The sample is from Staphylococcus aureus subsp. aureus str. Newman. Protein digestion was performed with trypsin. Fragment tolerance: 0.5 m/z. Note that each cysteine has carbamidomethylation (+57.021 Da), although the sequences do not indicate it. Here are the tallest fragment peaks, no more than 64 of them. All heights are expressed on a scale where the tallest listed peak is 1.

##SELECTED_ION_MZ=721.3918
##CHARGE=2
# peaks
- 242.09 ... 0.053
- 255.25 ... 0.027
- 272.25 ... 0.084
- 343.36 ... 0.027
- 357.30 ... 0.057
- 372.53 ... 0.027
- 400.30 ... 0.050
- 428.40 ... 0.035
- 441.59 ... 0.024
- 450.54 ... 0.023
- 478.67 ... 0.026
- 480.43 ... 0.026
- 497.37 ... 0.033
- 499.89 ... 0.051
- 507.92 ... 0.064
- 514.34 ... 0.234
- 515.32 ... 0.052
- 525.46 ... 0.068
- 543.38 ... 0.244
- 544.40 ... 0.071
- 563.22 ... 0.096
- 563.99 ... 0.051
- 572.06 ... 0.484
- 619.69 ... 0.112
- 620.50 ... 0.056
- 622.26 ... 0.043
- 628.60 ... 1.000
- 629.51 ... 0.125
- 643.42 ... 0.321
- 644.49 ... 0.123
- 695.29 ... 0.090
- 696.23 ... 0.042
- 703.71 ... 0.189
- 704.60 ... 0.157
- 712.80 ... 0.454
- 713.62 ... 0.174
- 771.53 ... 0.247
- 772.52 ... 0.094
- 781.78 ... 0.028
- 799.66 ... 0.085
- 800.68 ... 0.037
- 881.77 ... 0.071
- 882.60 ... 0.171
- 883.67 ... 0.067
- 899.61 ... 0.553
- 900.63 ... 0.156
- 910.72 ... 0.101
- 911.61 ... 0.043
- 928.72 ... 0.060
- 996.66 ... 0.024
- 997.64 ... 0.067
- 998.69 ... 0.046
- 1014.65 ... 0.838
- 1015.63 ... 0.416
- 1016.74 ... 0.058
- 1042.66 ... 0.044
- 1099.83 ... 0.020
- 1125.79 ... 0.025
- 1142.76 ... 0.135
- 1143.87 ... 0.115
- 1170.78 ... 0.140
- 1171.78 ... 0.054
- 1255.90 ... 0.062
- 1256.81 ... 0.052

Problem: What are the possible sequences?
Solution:
* SVLKDQKENGAPR, 99%

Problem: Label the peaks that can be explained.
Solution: 255.25 [y2-NH3], 272.25 [y2], 343.36 [y3], 400.30 [y4], 428.40 [b4], 450.54 [y8^2], 497.37 [y5-NH3], 507.92 [y9^2], 514.34 [y5], 515.32 [y5 isotope], 525.46 [b5-H2O], 543.38 [b5], 544.40 [b5 isotope], 572.06 [y10^2], 619.69 [y11-H2O^2], 628.60 [y11^2], 643.42 [y6], 644.49 [y6 isotope], 712.80 [parent-H2O^2], 771.53 [y7], 772.52 [y7 isotope], 799.66 [b7], 800.68 [b7 isotope], 882.60 [y8-NH3], 883.67 [y8-NH3 isotope], 899.61 [y8], 900.63 [y8 isotope], 910.72 [b8-H2O], 928.72 [b8], 996.66 [y9-H2O], 997.64 [y9-NH3], 998.69 [y9-NH3 isotope], 1014.65 [y9], 1015.63 [y9 isotope], 1042.66 [b9], 1099.83 [b10], 1142.76 [y10], 1143.87 [y10 isotope], 1170.78 [b11], 1171.78 [b11 isotope], 1255.90 [y11], 1256.81 [y11 isotope]

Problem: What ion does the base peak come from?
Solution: mz=628.60; ion=y11^2; description=the last 11 residues (LKDQKENGAPR), charge 2+

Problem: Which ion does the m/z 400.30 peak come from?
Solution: Peak m/z 400.30 -> y4: the last 4 residues (GAPR), charge 1+.

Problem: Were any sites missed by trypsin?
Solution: Cleavage did not occur after K4 and K7; the total is 2.